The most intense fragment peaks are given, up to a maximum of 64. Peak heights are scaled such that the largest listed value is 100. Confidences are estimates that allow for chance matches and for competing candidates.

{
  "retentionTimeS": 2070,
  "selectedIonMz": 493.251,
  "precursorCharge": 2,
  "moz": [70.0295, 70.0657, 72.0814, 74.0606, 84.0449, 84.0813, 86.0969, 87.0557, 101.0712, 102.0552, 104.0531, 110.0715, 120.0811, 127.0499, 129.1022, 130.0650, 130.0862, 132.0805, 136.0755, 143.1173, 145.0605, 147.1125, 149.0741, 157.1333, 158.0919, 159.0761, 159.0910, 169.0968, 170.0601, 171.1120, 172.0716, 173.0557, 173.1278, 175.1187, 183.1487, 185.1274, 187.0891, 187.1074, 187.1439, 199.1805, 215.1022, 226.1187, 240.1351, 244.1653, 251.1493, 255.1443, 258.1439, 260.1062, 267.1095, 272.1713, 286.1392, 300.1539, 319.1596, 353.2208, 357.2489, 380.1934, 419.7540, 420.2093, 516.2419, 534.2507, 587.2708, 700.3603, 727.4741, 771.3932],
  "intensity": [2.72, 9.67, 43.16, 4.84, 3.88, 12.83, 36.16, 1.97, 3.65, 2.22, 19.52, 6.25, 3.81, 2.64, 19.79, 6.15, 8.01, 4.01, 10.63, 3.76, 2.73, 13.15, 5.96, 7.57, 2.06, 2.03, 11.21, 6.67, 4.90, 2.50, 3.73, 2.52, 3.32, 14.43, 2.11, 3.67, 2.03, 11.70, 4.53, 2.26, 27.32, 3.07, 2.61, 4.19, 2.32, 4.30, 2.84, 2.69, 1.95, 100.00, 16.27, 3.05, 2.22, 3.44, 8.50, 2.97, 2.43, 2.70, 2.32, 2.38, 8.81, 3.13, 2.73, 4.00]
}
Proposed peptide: VDALAEDPR (very high)
Molecular formula: C41H68N12O16 | Calculated monoisotopic mass: 984.4876 Da | Bond coverage: 5 of 8 | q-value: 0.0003 | Neutral mass: 984.487 Da
Fragment annotation: 70.0657 (P immonium) | 72.0814 (V immonium) | 84.0449 (E-18 immonium) | 86.0969 (L/I immonium) | 102.0552 (E immonium) | 157.1333 (internal-AL-28) | 158.0919 (y1-17) | 175.1187 (y1) | 185.1274 (internal-AL) | 187.1074 (a2) | 215.1022 (b2) | 255.1443 (y2-17) | 258.1439 (a3) | 272.1713 (y2) | 286.1392 (b3) | 300.1539 (internal-DAL) | 516.2419 (y4) | 700.3603 (y6) | 771.3932 (y7)

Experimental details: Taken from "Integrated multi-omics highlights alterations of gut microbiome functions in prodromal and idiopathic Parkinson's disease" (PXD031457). Digestion was done with trypsin. Instrument for these spectra: Q Exactive HF.